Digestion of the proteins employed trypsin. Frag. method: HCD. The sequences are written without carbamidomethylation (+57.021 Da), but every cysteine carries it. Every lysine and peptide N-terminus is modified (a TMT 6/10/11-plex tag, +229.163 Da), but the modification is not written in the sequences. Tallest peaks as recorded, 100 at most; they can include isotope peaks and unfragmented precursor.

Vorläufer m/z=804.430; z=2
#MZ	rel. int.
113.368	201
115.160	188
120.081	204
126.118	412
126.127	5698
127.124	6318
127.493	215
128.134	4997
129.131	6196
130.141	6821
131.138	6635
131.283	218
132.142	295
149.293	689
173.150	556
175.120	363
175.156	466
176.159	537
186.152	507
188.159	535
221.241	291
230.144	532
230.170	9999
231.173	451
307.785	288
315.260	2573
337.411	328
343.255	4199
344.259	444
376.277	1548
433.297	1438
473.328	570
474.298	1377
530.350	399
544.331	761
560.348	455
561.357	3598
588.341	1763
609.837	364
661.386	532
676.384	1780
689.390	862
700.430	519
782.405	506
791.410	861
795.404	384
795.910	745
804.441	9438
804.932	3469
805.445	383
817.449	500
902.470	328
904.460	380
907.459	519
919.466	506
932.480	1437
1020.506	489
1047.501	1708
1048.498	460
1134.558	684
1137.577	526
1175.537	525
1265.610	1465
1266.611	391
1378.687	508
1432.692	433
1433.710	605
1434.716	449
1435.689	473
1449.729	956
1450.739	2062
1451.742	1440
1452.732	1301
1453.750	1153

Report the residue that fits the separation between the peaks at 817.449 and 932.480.
Gap 115.031: aspartate (D), residue mass 115.027.

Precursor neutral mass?
1606.845 Da, which is the difference m/z − 1.00728 multiplied by 2.

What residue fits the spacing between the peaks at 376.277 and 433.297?
That is a gap of 57.020, so it matches glycine (G) (residue mass 57.021).

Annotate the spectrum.
126.12 = tag reporter, 126.13 = tag reporter, 127.12 = tag reporter, 128.13 = tag reporter, 129.13 = tag reporter, 130.14 = tag reporter, 131.14 = tag reporter, 132.14 = tag reporter isotope, 230.17 = cleaved tag, 231.17 = cleaved tag isotope, 315.26 = a1+, 343.26 = b1+, 344.26 = b1+ isotope, 376.28 = y1+, 433.30 = y2+, 474.30 = b2+, 544.33 = y3-NH3+, 560.35 = a3+, 561.36 = y3+, 588.34 = b3+, 676.38 = y4+, 689.39 = b4+, 791.41 = y5+, 795.91 = prec-NH3++, 817.45 = b5+, 919.47 = y6+, 932.48 = b6+, 1020.51 = y7+, 1047.50 = b7+, 1048.50 = b7+ isotope, 1134.56 = y8+, 1175.54 = b8+, 1265.61 = y9+, 1266.61 = y9+ isotope

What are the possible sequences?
{"LMNTQDDQGK": "near certain"}

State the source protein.
TELO2-interacting protein 1 homolog (Tti1, Q91V83, Mus musculus), residues 388 to 397.

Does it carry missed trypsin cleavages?
The peptide contains none.